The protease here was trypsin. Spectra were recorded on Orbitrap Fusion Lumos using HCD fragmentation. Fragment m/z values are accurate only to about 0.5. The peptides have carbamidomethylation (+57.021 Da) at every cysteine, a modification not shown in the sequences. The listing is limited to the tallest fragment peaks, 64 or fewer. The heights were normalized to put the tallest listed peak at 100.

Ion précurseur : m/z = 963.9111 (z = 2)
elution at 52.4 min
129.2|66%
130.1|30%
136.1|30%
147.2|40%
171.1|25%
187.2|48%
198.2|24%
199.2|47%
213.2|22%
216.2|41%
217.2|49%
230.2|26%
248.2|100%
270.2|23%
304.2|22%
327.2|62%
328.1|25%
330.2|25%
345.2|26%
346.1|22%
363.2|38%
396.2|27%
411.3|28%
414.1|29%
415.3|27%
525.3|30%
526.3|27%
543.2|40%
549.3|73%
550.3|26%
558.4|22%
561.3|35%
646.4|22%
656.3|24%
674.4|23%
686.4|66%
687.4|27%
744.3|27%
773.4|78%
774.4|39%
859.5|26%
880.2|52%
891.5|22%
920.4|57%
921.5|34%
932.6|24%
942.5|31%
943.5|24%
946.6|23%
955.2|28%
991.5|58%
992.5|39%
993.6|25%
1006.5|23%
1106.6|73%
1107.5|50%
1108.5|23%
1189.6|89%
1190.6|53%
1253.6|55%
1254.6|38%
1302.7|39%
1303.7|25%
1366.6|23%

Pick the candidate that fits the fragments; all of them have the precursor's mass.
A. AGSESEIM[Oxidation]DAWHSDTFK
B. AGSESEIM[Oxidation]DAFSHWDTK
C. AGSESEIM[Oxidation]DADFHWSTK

Pick B, AGSESEIM[Oxidation]DAFSHWDTK. The b and y ion matches total 11 for A, 16 for B and 12 for C.

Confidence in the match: 99%
Fragment annotation:
b2 129.2
y1 147.2
b3-H2O 198.2
b3 216.2
y2-H2O 230.2
y2 248.2
b4-H2O 327.2
b4 345.2
y3 363.2
b5-H2O 414.1
b6-H2O 543.2
y4 549.3
y4 13C 550.3
b6 561.3
a7 646.4
b7-H2O 656.3
b7 674.4
y5 686.4
y5 13C 687.4
y6 773.4
y6 13C 774.4
y7 920.4
y7 13C 921.5
p-H2O²⁺ 955.2
y8 991.5
y8 13C 992.5
y9 1106.6
y9 13C 1107.5
y10 1253.6
y10 13C 1254.6
y11 1366.6